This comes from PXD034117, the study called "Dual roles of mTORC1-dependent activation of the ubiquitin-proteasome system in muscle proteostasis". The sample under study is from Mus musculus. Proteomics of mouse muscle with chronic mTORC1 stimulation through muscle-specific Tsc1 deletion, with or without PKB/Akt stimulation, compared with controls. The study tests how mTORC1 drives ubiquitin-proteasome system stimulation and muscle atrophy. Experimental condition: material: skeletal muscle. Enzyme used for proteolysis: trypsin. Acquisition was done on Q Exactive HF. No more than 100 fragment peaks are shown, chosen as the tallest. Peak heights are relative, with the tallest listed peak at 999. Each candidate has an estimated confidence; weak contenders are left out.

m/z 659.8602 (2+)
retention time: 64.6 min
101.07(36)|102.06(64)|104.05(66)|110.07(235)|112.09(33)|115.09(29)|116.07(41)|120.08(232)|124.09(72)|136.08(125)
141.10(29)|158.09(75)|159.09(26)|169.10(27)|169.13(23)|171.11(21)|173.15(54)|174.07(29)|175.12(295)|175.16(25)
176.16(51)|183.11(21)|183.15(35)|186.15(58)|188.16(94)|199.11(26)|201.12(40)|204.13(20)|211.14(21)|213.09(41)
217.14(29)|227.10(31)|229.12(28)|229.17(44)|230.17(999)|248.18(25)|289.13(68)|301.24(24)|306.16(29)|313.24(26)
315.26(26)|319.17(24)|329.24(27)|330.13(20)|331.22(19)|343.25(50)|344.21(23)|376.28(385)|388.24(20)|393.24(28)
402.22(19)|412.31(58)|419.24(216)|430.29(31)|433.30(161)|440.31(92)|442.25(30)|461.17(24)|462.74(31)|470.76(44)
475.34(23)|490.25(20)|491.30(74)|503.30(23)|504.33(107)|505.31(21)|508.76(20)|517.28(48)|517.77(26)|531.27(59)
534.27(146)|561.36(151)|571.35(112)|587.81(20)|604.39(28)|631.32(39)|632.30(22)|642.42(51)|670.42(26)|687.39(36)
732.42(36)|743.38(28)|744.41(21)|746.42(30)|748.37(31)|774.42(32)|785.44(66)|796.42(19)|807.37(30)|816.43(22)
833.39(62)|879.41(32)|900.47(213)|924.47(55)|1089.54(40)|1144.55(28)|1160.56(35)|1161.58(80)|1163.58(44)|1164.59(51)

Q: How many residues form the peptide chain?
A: 9 residues.

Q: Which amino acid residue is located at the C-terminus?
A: Arginine, written R.

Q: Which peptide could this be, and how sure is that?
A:
- [TMT6plex]-PIMVDDIMR | 99%

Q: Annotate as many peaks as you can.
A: {"intact tag": 230.17, "y1": 175.12, "y3": 419.24, "b6": 900.47, "y4": 534.27, "b3": 571.35, "b2": 440.31, "y1-NH3": 158.09, "y2-NH3": 289.13, "immonium M": 104.05, "b5": 785.44, "a2": 412.31, "immonium R-NH3": 112.09, "y7": 879.41, "y6": 748.37, "y2": 306.16, "b4": 670.42, "internal MVDD": 461.17, "internal VDD": 330.13, "y3-NH3": 402.22}